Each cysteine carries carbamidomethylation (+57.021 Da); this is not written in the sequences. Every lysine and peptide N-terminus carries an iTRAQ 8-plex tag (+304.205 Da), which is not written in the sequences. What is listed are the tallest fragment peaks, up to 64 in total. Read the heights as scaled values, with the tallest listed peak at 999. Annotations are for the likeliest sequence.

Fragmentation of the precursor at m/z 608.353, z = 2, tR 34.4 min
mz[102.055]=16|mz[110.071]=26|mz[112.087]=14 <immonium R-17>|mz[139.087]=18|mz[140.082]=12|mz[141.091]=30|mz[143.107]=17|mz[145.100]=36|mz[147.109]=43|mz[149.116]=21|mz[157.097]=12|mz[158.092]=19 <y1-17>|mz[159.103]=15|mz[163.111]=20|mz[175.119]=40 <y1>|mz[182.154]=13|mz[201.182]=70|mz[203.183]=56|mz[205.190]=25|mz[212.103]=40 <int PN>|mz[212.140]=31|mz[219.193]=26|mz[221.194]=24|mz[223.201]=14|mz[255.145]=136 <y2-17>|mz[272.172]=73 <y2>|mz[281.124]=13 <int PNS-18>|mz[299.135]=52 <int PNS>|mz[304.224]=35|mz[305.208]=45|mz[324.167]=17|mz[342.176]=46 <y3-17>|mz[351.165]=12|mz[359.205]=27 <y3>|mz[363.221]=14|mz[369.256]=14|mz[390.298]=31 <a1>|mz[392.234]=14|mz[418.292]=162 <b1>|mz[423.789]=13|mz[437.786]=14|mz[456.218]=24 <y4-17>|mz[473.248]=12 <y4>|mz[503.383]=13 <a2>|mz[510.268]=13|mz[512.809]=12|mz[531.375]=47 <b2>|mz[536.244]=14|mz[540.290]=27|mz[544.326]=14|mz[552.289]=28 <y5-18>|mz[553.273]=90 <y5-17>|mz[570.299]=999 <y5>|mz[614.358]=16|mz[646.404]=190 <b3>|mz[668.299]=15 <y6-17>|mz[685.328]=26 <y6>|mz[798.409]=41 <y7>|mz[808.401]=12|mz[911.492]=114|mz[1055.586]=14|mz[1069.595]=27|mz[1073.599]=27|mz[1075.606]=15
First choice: LLDPNSPR - 99%
Cleavages seen: 7 of 7 | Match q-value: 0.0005

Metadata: Species of origin: Capra hircus. Sample details: strain: Anhui white goat; material: ovary; itraq mix: prepubertal and pubertal ovaries. Digestion protease: trypsin. What were the spectra measured on? Q Exactive HF.